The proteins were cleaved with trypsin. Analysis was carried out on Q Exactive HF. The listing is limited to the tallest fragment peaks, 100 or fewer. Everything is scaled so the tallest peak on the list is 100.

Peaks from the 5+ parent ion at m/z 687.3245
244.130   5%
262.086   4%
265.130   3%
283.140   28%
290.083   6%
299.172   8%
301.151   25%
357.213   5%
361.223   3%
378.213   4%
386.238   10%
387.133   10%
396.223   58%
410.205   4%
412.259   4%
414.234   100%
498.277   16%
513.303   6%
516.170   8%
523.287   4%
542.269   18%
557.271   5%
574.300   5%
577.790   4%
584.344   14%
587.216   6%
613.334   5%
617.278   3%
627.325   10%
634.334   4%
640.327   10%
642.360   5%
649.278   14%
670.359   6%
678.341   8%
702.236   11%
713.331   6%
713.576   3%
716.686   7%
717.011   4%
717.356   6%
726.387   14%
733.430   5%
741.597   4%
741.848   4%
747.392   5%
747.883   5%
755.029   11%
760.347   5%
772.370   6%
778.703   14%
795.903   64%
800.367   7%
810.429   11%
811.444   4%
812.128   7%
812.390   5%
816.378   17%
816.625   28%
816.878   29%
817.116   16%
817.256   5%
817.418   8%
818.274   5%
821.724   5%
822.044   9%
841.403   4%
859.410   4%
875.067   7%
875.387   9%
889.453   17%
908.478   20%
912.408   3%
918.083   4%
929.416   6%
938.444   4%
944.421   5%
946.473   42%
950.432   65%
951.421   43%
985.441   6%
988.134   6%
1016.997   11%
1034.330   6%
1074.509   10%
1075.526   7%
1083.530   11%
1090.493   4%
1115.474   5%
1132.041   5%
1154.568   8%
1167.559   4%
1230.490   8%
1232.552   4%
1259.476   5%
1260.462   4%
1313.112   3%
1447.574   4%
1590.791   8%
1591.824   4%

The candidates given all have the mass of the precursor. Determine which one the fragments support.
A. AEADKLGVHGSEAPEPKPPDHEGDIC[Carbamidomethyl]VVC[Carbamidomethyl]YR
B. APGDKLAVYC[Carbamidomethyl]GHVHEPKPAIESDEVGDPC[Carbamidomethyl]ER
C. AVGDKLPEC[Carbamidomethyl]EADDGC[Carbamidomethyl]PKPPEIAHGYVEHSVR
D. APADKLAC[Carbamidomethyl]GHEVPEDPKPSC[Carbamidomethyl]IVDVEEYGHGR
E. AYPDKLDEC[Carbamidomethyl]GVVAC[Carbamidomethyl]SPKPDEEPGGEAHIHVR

Result: C, AVGDKLPEC[Carbamidomethyl]EADDGC[Carbamidomethyl]PKPPEIAHGYVEHSVR. The counts of b and y ions that match are 2 for A, 1 for B, 31 for C, 0 for D and 0 for E.

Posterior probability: 0.99
Interpreted peaks:
internal-GDK: 301.151
internal-DKL: 357.213
y3: 361.223
internal-PEC[Carbamidomethyl]: 387.133
internal-GDKL: 414.234
y4: 498.277
y9^2: 542.269
y10^2: 577.790
b6: 584.344
internal-PEC[Carbamidomethyl]EA: 587.216
y5: 627.325
y11^2: 634.334
y18^3: 678.341
internal-PEC[Carbamidomethyl]EAD: 702.236
y19^3: 716.686
y6: 726.387
y13^2: 747.392
y20^3: 755.029
b21^3: 760.347
y21^3: 778.703
y14^2: 795.903
b8: 810.429
y22^3: 821.724
y23^3: 875.067
y7: 889.453
y16^2: 908.478
y24^3: 918.083
y8: 946.473
y25^3: 950.432
y26^3: 988.134
y18^2: 1016.997
y19^2: 1074.509
y9: 1083.530
y20^2: 1132.041
y10: 1154.568
y21^2: 1167.559
y14: 1590.791